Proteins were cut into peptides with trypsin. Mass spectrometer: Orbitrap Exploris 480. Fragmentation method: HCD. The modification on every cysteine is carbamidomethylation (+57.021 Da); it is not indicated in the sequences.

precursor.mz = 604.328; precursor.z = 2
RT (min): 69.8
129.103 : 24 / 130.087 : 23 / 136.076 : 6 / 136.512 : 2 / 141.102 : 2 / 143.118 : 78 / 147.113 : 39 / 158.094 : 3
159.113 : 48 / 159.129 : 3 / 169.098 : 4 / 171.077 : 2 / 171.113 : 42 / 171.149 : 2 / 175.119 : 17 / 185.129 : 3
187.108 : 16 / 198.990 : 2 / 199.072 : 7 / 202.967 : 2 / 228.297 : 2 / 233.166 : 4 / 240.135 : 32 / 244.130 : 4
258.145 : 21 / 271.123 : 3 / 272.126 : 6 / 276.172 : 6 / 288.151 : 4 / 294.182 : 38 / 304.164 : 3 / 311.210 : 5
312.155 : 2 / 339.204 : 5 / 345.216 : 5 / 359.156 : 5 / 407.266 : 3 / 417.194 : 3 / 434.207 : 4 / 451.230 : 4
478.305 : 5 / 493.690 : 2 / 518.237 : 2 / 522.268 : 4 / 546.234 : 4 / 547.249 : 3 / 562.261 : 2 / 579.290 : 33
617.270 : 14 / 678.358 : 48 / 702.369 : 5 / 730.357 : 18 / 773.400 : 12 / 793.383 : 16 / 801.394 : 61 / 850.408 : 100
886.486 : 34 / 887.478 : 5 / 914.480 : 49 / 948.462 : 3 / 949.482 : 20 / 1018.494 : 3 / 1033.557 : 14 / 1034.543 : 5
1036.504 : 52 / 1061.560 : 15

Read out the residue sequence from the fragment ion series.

The neutral mass calculated from the precursor m/z 604.328 and charge 2+ is 1206.641 Da.

Take water plus a proton (19.018) as the start and read the y series from the C-terminus:
y1 147.113: +128.095 = K
y2 294.182: +147.069 = F
y3 407.266: +113.084 = L/I
y4 478.305: +71.039 = A
What is left from the last y ion to MH+: 729.34 = a gap, not read here

b ladder (N-terminus first), start = proton (1.007):
b2 288.151: +287.144 = possibly M + R, or T + W
b3 417.194: +129.043 = E
b4 546.234: +129.040 = E
b5 617.270: +71.036 = A
b6 730.357: +113.087 = L/I
b7 801.394: +71.037 = A
b8 914.480: +113.086 = L/I
b9 1061.560: +147.080 = F
Interval from the last b ion to the full peptide (MH+ less H2O): 128.08 = K

That gives [287.144 Da]EEALALFK; these steps do not settle the rest. Leu and Ile weigh the same, so both are written L.

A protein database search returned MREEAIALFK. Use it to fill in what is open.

Gap 287.144 -> MR (287.142)
Its calculated mass is 1206.643 Da, and the precursor gives 1206.641.

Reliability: 99%
Fragment ions:
- y1, 147.11
- y2, 294.18
- y3, 407.27
- y4, 478.31
- b2, 288.15
- b3, 417.19
- b4, 546.23
- b5, 617.27
- b6, 730.36
- b7, 801.39
- b8, 914.48
- b9, 1061.56
- y1-H2O, 129.10
- y1-NH3, 130.09
- y2-H2O, 276.17
- b2-NH3, 271.12
- b9-H2O++, 522.27
- a4, 518.24
- a7, 773.40
- a8, 886.49
- a9, 1033.56
Looks chimeric with: AVSVGDVGAFER (2+), giving b2 171.11, y1 175.12, b3 258.15, y2 304.16, y3 451.23, y5 579.29, y6 678.36, y7 793.38, y8 850.41, y9 949.48, y10 1036.50